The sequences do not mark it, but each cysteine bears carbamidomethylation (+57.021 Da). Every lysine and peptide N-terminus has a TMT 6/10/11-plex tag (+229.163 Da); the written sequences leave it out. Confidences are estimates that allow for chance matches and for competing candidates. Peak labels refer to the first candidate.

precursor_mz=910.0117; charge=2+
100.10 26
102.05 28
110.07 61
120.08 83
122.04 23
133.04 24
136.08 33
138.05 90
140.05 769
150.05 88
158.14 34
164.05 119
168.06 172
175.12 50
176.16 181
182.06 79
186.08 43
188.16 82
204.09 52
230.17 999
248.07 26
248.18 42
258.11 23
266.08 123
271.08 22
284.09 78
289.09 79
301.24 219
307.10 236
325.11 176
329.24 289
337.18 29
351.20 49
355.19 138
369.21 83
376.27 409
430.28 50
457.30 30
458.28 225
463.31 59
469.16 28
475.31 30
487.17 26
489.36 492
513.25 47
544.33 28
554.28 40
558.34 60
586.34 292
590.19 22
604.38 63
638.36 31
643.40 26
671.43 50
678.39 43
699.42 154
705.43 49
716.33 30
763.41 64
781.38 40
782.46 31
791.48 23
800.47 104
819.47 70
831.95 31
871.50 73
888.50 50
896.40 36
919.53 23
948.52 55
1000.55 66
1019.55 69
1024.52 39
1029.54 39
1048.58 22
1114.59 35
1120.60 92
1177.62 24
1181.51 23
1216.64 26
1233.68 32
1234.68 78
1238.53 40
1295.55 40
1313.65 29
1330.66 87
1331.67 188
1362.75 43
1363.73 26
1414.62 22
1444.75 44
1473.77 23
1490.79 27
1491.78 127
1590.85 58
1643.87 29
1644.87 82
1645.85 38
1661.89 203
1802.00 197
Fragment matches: 376.27 [y1 +K]; 489.36 [y2 +L]; 604.38 [y3 +D]; 705.43 [y4 +T]; 819.47 [y5 +N]; 948.52 [y6 +E]; 1019.55 [y7 +A]; 1120.60 [y8 +T]; 1233.68 [y9 +L]; 1490.79 [y11 +EQ]; 329.24 [b1 +V]; 458.28 [b2 +E]; 586.34 [b3 +Q]; 699.42 [b4 +L]; 800.47 [b5 +T]; 871.50 [b6 +A]; 1000.55 [b7 +E]; 1114.59 [b8 +N]; 1330.66 [b10 +TD]; 1473.77 [y11-NH3]; 782.46 [b5-H2O]; 301.24 [a1]; 430.28 [a2]; 558.34 [a3]; 671.43 [a4]; 102.05 [imm. E]; 230.17 [tag ion]
What it could be:
  VEQLTAENTDLK | high
Elemental formula: C73[13C]8H137N17[15N]2O27; Calculated monoisotopic mass: 1818.0140 Da; Intensity explained: 44%; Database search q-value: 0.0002; Species: Nematostella vectensis; Neutral mass: 1818.009 Da; Order taken from the database: none

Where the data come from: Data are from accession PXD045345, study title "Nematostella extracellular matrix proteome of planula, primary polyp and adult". Source organism: Nematostella vectensis. Conditions of this sample: material: decellularized mesoglea (extracellular matrix). Cleaved with trypsin. Analysis was carried out on Q Exactive.